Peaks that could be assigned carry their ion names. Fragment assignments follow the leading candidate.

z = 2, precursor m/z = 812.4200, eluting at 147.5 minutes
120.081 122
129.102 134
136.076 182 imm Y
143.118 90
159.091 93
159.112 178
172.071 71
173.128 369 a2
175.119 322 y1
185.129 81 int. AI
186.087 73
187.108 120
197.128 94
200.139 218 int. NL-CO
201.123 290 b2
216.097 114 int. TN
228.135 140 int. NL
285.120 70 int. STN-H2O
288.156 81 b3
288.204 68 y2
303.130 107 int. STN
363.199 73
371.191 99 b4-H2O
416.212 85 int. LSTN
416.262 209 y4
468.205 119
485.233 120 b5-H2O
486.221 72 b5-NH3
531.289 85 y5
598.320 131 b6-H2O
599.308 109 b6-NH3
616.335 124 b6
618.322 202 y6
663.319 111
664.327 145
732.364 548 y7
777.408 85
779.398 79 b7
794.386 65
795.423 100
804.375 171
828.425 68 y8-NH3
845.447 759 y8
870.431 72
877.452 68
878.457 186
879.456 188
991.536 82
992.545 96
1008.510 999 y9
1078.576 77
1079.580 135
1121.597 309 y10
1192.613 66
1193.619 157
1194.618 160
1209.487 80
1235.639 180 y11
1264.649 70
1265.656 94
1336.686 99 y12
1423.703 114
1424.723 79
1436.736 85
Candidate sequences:
#1 SLSTNLYLNSDGAIR [99%]
Modifications: none; Molecular formula: C69H114N20O25; Calculated monoisotopic mass: 1622.8264 Da; Error: -0.6 ppm; Explained intensity: 63%; Peptide ends: one end was not made by the enzyme

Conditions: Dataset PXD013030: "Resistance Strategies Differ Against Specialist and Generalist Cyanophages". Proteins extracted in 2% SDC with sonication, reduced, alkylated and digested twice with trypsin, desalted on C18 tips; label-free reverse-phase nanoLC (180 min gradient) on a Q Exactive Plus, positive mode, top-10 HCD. The sample: organism: Synechococcus; treatment: cyanophage infection. Digestion enzyme: trypsin. Ions fragmented via HCD.